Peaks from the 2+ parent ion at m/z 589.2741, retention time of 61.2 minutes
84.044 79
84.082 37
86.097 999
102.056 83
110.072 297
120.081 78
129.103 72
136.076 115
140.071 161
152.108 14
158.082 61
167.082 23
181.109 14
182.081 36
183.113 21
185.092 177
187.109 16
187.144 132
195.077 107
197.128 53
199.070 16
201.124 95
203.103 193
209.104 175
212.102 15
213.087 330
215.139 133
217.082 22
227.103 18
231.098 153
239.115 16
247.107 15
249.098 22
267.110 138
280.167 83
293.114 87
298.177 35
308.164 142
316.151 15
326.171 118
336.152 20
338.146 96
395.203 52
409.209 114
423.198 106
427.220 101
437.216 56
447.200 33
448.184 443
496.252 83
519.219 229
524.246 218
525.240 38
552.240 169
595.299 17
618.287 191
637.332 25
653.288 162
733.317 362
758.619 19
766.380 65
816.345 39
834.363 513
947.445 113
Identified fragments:
182.08  y1 +Y
448.18  y3 +HE
519.22  y4 +A
618.29  y5 +V
733.32  y6 +D
834.36  y7 +T
947.45  y8 +L
231.10  b2 +ET
293.11  y2-H2O
816.35  y7-H2O
213.09  b2-H2O
326.17  b3-H2O
427.22  b4-H2O
102.06  a1
203.10  a2
181.11  AH-CO internal
187.14  TL-CO internal
197.13  TL-H2O internal
199.07  TD-H2O internal
209.10  AH internal
215.14  TL internal
217.08  TD internal
239.12  HE-CO internal
249.10  HE-H2O internal
267.11  HE internal
316.15  TDV internal
338.15  AHE internal
423.20  DVAH internal
437.22  VAHE internal
84.04  imm(E-H2O)
86.10  imm(L/I)
110.07  imm(H)
136.08  imm(Y)
Best match: ETLTDVAHEY
Certainty: secure
Molecular formula: C51H76N12O20; Bond coverage: 7 of 9; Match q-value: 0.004; Organism: Homo sapiens; Precursor neutral mass: 1176.534 Da; Order not fixed by the main ion series: E1-T2, H8-E9

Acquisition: Species of origin: Homo sapiens. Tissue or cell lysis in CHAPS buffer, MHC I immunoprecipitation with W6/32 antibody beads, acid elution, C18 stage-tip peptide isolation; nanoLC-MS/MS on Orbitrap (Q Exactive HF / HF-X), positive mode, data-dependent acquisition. Sample conditions: extract: MHC class I immunoprecipitated peptides. The analysis was done without digesting the sample with a protease.